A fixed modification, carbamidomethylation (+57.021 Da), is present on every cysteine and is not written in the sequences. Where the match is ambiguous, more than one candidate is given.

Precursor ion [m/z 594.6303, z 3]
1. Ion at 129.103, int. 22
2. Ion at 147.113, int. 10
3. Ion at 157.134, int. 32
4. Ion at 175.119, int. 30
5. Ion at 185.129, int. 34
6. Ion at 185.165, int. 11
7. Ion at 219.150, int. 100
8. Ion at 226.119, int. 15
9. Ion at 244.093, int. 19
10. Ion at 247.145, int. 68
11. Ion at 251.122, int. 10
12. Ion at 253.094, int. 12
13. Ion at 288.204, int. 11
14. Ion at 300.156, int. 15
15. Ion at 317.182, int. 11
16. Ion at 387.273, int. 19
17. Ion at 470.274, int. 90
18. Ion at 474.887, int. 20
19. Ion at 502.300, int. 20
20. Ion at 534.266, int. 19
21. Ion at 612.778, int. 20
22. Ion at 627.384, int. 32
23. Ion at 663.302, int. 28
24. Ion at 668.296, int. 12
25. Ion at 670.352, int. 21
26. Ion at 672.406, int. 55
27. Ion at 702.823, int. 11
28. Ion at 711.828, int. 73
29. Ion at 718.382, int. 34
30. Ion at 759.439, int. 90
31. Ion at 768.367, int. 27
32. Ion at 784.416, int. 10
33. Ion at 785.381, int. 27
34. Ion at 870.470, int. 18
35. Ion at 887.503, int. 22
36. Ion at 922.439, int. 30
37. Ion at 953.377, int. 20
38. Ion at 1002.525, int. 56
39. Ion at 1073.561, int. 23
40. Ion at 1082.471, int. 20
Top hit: FVLPTAACHDAEPPTR [near certain]
PTMs: only the fixed ones
Molecular formula: C78H120N22O24S
Theoretical neutral mass: 1780.8567 Da
Precursor mass error: +7.0 ppm
Explained intensity: 48%
Bonds covered: 10 of 15
Protein: Mitochondrial adenyl nucleotide antiporter SLC25A24 (Slc25a24, Q8BMD8)
Species: Mus musculus
Observed mass: 1780.869 Da
Specificity: one end was not made by the enzyme
Order taken from the database: F1-V2, A11-E12, P13-T15
Peak identities: y1+ 175.12; y4+ 470.27; y6+ 670.35; y7+ 785.38; y8+ 922.44; y9+ 1082.47; y11++ 612.78; y12++ 663.30; y13++ 711.83; y13+++ 474.89; y14++ 768.37; b2+ 247.15; y13-H2O++ 702.82; a2+ 219.15; int. HD 253.09

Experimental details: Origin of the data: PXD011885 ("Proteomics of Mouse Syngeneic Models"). Species: Mus musculus. Sample details: strain: RENCA; tumor type: renal cancer; extract: membrane-enriched fraction. The proteins were cleaved with trypsin. The spectra come from Q Exactive, and fragmentation was by HCD.